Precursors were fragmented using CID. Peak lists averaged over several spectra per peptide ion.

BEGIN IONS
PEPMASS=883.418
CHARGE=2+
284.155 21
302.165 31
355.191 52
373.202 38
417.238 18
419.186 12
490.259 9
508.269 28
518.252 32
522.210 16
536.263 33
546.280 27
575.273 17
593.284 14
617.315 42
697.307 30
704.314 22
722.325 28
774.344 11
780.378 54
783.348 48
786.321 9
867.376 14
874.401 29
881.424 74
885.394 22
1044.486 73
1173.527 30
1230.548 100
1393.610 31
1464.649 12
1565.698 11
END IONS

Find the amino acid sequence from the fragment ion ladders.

From precursor m/z 883.418 and charge 2+, the neutral mass comes to 1764.821 Da.

Reading the y ions from the C-terminus, with water plus a proton (19.018) as the start:
y ion 417.238: +398.220 = a gap, not read here
y ion 546.280: +129.042 = E
y ion 617.315: +71.035 = A
y ion 780.378: +163.063 = Y
y ion 881.424: +101.046 = T
y ion 1044.486: +163.062 = Y
y ion 1173.527: +129.041 = E
y ion 1230.548: +57.021 = G
y ion 1393.610: +163.062 = Y
y ion 1464.649: +71.039 = A
y ion 1565.698: +101.049 = T
From the end of the y ladder to the whole peptide (MH+): 200.13 = a gap that may be L/I + S, or T + V (this step gives no order)

The b ions, taken from the N-terminus, build up from a proton (1.007):
b ion 302.165: +301.158 = a gap, not read here
b ion 373.202: +71.037 = A
b ion 536.263: +163.061 = Y
b ion 593.284: +57.021 = G
b ion 722.325: +129.041 = E
b ion 885.394: +163.069 = Y

So far the sequence reads [200.13]TAYGEYTYAE[398.220], with masses in place of the unread parts.

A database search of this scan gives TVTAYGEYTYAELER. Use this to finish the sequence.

200.13 Da is TV, whose residues add up to 200.116.
398.220 Da is LER, whose residues add up to 398.228.
Calculated mass 1764.821 Da; observed 1764.821 Da.

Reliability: 0.99
Fragment assignments:
mz,ion
417.24,y3
546.28,y4
617.32,y5
780.38,y6
881.42,y7
1044.49,y8
1173.53,y9
1230.55,y10
1393.61,y11
697.31,y11^2
1464.65,y12
1565.70,y13
783.35,y13^2
302.17,b3
373.20,b4
536.26,b5
593.28,b6
722.33,b7
885.39,b8
774.34,y13-H2O^2
284.16,b3-H2O
355.19,b4-H2O
518.25,b5-H2O
575.27,b6-H2O
704.31,b7-H2O
867.38,b8-H2O
508.27,a5
874.40,parent-H2O^2